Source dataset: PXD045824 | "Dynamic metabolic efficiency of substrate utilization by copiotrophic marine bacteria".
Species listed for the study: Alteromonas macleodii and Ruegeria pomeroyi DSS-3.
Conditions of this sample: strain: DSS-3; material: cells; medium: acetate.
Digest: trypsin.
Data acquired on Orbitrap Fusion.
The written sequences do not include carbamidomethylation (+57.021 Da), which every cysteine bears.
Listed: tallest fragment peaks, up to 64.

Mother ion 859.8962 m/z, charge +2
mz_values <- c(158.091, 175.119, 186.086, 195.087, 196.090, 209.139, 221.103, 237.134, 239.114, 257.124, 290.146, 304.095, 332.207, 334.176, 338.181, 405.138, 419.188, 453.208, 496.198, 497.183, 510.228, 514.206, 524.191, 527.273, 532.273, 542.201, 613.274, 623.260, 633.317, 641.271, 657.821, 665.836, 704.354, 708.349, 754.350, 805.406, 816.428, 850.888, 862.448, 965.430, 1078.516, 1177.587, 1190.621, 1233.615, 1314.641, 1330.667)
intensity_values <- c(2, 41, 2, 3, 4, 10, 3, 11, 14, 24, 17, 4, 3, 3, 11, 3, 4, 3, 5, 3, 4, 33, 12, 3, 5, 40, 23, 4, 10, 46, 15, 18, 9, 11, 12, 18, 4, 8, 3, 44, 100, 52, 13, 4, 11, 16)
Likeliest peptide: MGDTHVLCTATIEDR 99%
Modified residues: only the fixed ones
Molecular formula: C69H115N21O26S2
Precursor error: +0.9 ppm
Share of listed intensity explained: 84%
Backbone bonds with an ion: 12 of 14
Protein's organism: Ruegeria pomeroyi
Residues whose order the peaks leave open: M1-D3
Interpreted peaks: 158.091: y1-NH3+, 175.119: y1+, 209.139: internal HV-CO, 221.103: internal TH-H2O, 237.134: internal HV, 239.114: internal TH, 290.146: y2+, 304.095: b3+, 338.181: internal THV, 405.138: b4+, 419.188: y3+, 453.208: internal DTHV, 514.206: a5+, 524.191: b5-H2O+, 532.273: y4+, 542.201: b5+, 613.274: a6+, 623.260: b6-H2O+, 633.317: y5+, 641.271: b6+, 657.821: y11++, 704.354: y6+, 708.349: y12++, 754.350: b7+, 805.406: y7+, 850.888: p-H2O++, 965.430: y8+, 1078.516: y9+, 1177.587: y10+, 1314.641: y11+